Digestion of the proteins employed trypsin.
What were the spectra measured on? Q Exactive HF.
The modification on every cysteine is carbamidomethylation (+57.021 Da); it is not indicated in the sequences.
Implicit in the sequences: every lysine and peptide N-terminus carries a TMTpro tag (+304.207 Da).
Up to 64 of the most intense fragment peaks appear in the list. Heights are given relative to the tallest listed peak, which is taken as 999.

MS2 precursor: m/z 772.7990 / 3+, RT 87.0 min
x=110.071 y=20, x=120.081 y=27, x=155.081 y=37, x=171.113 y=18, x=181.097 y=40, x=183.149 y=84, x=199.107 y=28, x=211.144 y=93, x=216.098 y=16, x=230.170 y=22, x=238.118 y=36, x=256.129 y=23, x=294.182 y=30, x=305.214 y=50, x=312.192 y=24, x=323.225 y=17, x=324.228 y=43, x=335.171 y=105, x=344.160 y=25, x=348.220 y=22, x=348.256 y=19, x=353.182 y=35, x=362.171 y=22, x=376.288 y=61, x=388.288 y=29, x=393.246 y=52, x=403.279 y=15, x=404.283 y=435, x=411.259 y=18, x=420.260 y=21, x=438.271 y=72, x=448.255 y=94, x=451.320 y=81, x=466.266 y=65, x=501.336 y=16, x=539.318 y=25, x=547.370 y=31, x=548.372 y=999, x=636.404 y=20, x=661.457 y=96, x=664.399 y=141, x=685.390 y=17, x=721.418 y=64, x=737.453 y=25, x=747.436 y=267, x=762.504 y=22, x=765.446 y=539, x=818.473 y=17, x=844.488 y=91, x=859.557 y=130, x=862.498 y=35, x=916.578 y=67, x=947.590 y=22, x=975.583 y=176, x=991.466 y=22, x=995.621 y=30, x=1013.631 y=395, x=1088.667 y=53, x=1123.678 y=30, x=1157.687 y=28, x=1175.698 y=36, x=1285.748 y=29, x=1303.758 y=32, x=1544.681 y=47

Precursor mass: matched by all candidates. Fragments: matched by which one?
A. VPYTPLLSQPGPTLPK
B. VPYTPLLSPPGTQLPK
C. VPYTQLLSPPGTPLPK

A: VPYTPLLSQPGPTLPK. For the b and y ions, the match counts are 16 for A, 12 for B and 11 for C.

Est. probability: 99%
Ions assigned: {"y1": 451.320, "y2": 548.372, "y3": 661.457, "y4": 762.504, "y5": 859.557, "y6": 916.578, "y7": 1013.631, "b1": 404.283, "b2": 501.336, "b3": 664.399, "b4": 765.446, "b5": 862.498, "b6": 975.583, "b7": 1088.667, "b8": 1175.698, "b9": 1303.758, "y7-H2O": 995.621, "y8-H2O": 1123.678, "b4-H2O": 747.436, "b5-H2O": 844.488, "b8-H2O": 1157.687, "b9-H2O": 1285.748, "a1": 376.288, "a3": 636.404, "a4": 737.453, "a6": 947.590, "int(PG)": 155.081, "int(TP-CO)": 171.113, "int(TP-H2O)": 181.097, "int(PL-CO)": 183.149, "int(TP)": 199.107, "int(PL)": 211.144, "int(SQ)": 216.098, "int(GPT-H2O)": 238.118, "int(GPT)": 256.129, "int(TPL-H2O)": 294.182, "int(TPL)": 312.192, "int(PLL)": 324.228, "int(PYT-H2O)": 344.160, "int(PGPT)": 353.182, "int(PYT)": 362.171, "int(PLLS)": 411.259, "int(PGPTL)": 466.266, "int(PLLSQ)": 539.318, "int(PYTPLL)": 685.390, "intact tag": 305.214}